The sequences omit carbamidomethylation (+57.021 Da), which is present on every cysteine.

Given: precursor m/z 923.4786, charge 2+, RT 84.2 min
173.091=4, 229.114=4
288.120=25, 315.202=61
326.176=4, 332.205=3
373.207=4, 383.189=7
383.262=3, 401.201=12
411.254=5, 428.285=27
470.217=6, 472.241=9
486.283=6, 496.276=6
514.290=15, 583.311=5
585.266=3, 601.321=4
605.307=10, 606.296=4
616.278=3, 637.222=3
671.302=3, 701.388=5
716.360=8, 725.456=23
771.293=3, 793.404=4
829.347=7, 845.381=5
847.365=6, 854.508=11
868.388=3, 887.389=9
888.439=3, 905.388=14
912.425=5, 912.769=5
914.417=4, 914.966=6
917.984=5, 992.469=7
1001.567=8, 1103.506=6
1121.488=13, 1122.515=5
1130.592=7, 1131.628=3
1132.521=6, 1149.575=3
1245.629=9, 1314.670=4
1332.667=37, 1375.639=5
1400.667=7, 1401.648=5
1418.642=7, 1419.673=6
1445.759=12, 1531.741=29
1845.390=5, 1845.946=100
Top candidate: TADLLSDEFEPTVIPAK
Confidence in the match: 0.99
Other candidates: none found
Modified residues: none | Molecular formula: C83H132N18O29 | Theoretical neutral mass: 1844.9408 Da | Intensity explained: 73% | Stretches of unproven order: T1-A2, P11-V13, P15-K17
Fragment matches: b(2) (173.091); b(3) (288.120); y(3) (315.202); a(4) (373.207); b(4)-H2O (383.189); b(4) (401.201); y(4)-NH3 (411.254); y(4) (428.285); b(5)-H2O (496.276); b(5) (514.290); b(6)-H2O (583.311); b(6) (601.321); b(7) (716.360); y(7) (725.456); b(8) (845.381); y(8) (854.508); precursor-NH3^2 (914.966); b(9) (992.469); y(9) (1001.567); b(10)-H2O (1103.506); b(10) (1121.488); y(10) (1130.592); y(11) (1245.629); y(12)-H2O (1314.670); y(12) (1332.667); b(13)-H2O (1400.667); b(13) (1418.642); y(13) (1445.759); b(14) (1531.741); precursor (1845.946)

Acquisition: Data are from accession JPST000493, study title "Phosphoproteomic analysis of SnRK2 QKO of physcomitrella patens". Experimental condition: organism: Physcomitrella patens. Proteins were subjected to digestion with trypsin. Acquisition was done on TripleTOF 5600.